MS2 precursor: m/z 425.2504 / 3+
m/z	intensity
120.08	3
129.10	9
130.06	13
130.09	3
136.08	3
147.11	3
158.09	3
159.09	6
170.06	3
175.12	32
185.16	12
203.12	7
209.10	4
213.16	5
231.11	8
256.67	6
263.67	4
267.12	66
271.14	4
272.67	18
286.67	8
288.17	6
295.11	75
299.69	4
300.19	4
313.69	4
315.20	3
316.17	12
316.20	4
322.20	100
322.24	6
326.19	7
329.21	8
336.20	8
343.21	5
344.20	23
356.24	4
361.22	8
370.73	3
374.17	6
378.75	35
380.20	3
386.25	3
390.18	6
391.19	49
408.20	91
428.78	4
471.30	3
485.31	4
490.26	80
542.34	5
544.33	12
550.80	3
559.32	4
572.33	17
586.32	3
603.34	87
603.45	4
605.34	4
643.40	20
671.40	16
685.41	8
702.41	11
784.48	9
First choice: RKTWVLVTDR, almost certain, 99%
Elemental formula: C57H96N18O15 | Calculated mass: 1272.7303 Da | Precursor error: -0.7 ppm | Source protein: Titin (Ttn, A2ASS6) | Residues: 14922-14931 | Residues the ladder does not order: K2-T3, T8-D9
Marked peaks: y(1) at 175.12 | y(3) at 391.19 | y(4) at 490.26 | y(5) at 603.34 | y(6) at 702.41 | y(9)^2 at 559.32 | b(3) at 386.25 | b(4) at 572.33 | b(4)^2 at 286.67 | b(5) at 671.40 | b(5)^2 at 336.20 | b(6) at 784.48 | y(1)-NH3 at 158.09 | y(3)-NH3 at 374.17 | y(5)-NH3 at 586.32 | y(9)-NH3^2 at 550.80 | a(4) at 544.33 | a(5) at 643.40 | imm(W) at 159.09

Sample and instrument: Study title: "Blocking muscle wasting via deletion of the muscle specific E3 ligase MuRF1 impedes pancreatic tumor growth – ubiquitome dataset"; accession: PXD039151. Source species: Mus musculus. Sample details: material: tibialis anterior muscle (pooled); extract: diGly (K-ε-GG) ubiquitin remnant peptide enrichment. Proteins were digested with trypsin. Precursors were fragmented using HCD; instrument: Orbitrap Fusion Lumos.